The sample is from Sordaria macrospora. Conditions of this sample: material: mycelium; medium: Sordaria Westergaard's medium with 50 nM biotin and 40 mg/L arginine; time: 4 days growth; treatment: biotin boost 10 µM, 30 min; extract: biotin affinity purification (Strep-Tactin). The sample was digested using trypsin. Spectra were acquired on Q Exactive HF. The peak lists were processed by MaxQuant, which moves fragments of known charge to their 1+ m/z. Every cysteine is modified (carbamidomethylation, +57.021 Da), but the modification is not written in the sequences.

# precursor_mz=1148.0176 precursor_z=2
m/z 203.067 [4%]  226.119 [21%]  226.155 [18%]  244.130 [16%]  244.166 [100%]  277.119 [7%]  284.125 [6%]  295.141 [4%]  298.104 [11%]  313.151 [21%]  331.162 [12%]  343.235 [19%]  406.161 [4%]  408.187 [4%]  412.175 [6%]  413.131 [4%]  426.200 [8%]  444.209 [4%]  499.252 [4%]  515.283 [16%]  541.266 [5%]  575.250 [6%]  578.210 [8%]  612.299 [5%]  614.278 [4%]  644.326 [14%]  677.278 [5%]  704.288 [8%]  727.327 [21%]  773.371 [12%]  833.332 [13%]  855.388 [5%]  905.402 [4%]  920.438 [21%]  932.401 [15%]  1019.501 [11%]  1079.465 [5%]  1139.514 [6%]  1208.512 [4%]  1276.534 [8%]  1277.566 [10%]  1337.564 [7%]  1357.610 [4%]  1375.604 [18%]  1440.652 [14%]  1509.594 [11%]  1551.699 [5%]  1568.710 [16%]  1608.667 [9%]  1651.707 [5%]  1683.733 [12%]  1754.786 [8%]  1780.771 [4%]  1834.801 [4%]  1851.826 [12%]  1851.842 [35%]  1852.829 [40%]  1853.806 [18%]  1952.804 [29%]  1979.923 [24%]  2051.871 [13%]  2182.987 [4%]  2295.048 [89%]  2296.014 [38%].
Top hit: (+42.01)-ASDKPADQYEEVFEEGDVPK
Certainty: 99%
Other possibilities: none
Modified residues: acetylation on the N-terminus
Elemental formula: C100H147N23O39
Precursor error: -0.9 ppm
Matched intensity: 59%
Backbone bonds with an ion: 13 of 19
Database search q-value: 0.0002
Taxon: Sordaria macrospora
Order taken from the database: A1-D3, Y9-E11, G16-D17, P19-K20
Ions assigned:
m/z 203.067 [4%](int SD)  226.119 [21%](?)  226.155 [18%](y(2)-H2O)  244.130 [16%](int DK)  244.166 [100%](y(2))  277.119 [7%](int FE)  284.125 [6%](int PAD)  295.141 [4%](?)  298.104 [11%](b(3)-H2O)  313.151 [21%](int SDK-H2O)  331.162 [12%](int SDK)  343.235 [19%](y(3))  406.161 [4%](int FEE)  408.187 [4%](?)  412.175 [6%](?)  413.131 [4%](?)  426.200 [8%](b(4)-H2O)  444.209 [4%](b(4))  499.252 [4%](?)  515.283 [16%](y(5))  541.266 [5%](b(5))  575.250 [6%](int PADQY)  578.210 [8%](?)  612.299 [5%](b(6))  614.278 [4%](?)  644.326 [14%](y(6))  677.278 [5%](?)  704.288 [8%](int PADQYE)  727.327 [21%](b(7))  773.371 [12%](y(7))  833.332 [13%](?)  855.388 [5%](b(8))  905.402 [4%](?)  920.438 [21%](y(8))  932.401 [15%](?)  1019.501 [11%](y(9))  1079.465 [5%](?)  1139.514 [6%](parent-NH3^2)  1208.512 [4%](?)  1276.534 [8%](b(11))  1277.566 [10%](?)  1337.564 [7%](?)  1357.610 [4%](?)  1375.604 [18%](b(12))  1440.652 [14%](y(12))  1509.594 [11%](?)  1551.699 [5%](y(13)-NH3)  1568.710 [16%](y(13))  1608.667 [9%](?)  1651.707 [5%](b(14))  1683.733 [12%](y(14))  1754.786 [8%](y(15))  1780.771 [4%](b(15))  1834.801 [4%](y(16)-NH3)  1851.826 [12%](y(16))  1851.842 [35%](?)  1852.829 [40%](?)  1853.806 [18%](?)  1952.804 [29%](b(17))  1979.923 [24%](y(17))  2051.871 [13%](b(18))  2182.987 [4%](?)  2295.048 [89%](?)  2296.014 [38%](?).